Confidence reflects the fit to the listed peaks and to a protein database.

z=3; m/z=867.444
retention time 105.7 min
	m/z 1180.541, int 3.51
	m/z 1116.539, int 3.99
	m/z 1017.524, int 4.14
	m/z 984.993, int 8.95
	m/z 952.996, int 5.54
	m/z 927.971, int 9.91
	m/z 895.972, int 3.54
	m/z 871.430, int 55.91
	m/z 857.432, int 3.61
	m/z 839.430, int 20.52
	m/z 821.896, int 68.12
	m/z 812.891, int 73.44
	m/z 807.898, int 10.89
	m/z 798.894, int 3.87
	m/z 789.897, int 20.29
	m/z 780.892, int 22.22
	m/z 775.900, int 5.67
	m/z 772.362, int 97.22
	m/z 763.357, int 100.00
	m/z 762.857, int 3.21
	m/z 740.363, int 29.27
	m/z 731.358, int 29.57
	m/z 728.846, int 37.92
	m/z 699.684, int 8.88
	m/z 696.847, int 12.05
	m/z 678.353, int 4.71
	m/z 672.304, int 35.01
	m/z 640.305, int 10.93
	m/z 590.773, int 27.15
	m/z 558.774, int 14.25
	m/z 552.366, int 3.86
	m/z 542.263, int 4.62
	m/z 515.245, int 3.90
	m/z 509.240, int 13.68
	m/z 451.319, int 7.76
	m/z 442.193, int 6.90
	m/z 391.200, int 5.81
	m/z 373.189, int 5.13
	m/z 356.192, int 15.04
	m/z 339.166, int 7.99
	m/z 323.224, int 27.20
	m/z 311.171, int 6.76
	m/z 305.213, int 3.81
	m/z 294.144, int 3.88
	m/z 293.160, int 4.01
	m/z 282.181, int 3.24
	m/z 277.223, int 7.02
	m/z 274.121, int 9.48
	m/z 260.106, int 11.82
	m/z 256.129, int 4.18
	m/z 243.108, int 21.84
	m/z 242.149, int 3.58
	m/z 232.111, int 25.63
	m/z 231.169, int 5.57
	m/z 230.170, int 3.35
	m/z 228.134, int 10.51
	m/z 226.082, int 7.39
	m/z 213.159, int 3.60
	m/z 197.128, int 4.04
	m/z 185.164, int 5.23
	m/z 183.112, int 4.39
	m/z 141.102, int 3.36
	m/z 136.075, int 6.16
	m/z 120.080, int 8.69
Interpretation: [TMTpro]-RM[Oxidation]PC[Carbamidomethyl]AEDYLSVVLNQLC[Carbamidomethyl]VL - 0.75; or [TMTpro]-RMP[Oxidation]C[Carbamidomethyl]AEDYLSVVLNQLC[Carbamidomethyl]VL - 0.20
Same sequence; the site is what is uncertain.
Organism: Homo sapiens
Measured neutral mass: 2599.310 Da
Labelled peaks under the best match: 763.357 = b10-H2O(2+); 772.362 = b10(2+); 812.891 = b11-H2O(2+); 821.896 = b11(2+); 871.430 = b12(2+); 728.846 = b9(2+); 672.304 = b8(2+); 590.773 = b7(2+); 232.111 = int(C[Carbamidomethyl]V-CO); 243.108 = int(NQ); 356.192 = int(LNQ); 260.106 = int(C[Carbamidomethyl]V); 228.134 = int(LN); 927.971 = b13(2+); 274.121 = int(LC[Carbamidomethyl]); 984.993 = b14(2+); 136.075 = immonium Y; 391.200 = y3; 231.169 = y2; 373.189 = y3-H2O; 1116.539 = b7-CH4SO; 305.213 = tag ion; 213.159 = y2-H2O; 242.149 = int(QL); 1180.541 = b7

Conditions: The biological source of the sample is Homo sapiens. The digest was prepared with trypsin. The mass spectrometer used was Orbitrap Exploris 480, with HCD as the fragmentation method.